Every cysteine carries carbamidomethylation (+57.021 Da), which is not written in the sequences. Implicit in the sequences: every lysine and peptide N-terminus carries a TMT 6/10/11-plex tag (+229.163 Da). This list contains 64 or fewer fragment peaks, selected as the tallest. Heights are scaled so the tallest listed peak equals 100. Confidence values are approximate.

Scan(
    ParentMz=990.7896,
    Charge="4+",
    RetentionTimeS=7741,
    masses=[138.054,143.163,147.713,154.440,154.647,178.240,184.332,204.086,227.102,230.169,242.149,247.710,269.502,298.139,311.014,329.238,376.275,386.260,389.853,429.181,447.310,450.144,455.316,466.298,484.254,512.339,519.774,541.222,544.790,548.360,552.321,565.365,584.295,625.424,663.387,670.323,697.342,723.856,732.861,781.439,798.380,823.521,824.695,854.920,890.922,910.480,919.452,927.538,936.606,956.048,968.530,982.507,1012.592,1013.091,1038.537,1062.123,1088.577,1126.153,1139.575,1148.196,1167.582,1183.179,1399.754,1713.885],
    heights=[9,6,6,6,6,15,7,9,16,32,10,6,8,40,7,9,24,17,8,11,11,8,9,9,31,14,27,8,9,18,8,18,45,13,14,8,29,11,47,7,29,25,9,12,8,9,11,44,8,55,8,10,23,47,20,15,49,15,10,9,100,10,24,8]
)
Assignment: VHVSEEGAEPEAMLQVLGPKPTLPAGAEDTAK selected as M+1
ID confidence: 90%
Molecular formula: C166[13C]12H291N40[15N]3O55S; Measured neutral mass: 3959.129 Da (M+1 peak); Order taken from the database: S4-E5, P10-E11, P19-K20, P21-L23, P24-E28
Fragment assignments:
227.102: internal EP
230.169: intact tag
242.149: internal LQ
298.139: internal AEP
329.238: b(1)
376.275: y(1)
429.181: internal PEAM
447.310: y(2)
455.316: internal PK
466.298: b(2)
484.254: b(7)++
512.339: internal GPK
519.774: b(8)++
541.222: internal PAGAED
544.790: y(9)++
548.360: y(3)
565.365: b(3)
584.295: b(9)++
625.424: internal LGPK
663.387: y(4)
670.323: internal PEAMLQ
697.342: b(11)++
723.856: b(12)-H2O++
732.861: b(12)++
781.439: b(5)
798.380: b(13)++
854.920: b(14)++
910.480: b(6)
927.538: y(14)++
956.048: y(15)++
1012.592: y(16)++
1013.091: y(16)++ 13C
1038.537: b(8)
1062.123: y(17)++
1088.577: y(9)
1126.153: y(18)++
1167.582: b(9)
1399.754: y(12)

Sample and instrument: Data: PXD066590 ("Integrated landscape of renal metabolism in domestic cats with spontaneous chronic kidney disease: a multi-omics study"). Sample source (organism): Felis catus. Recorded for this sample: material: kidney cortex. Proteins were subjected to digestion with trypsin. Run on Orbitrap Fusion Lumos.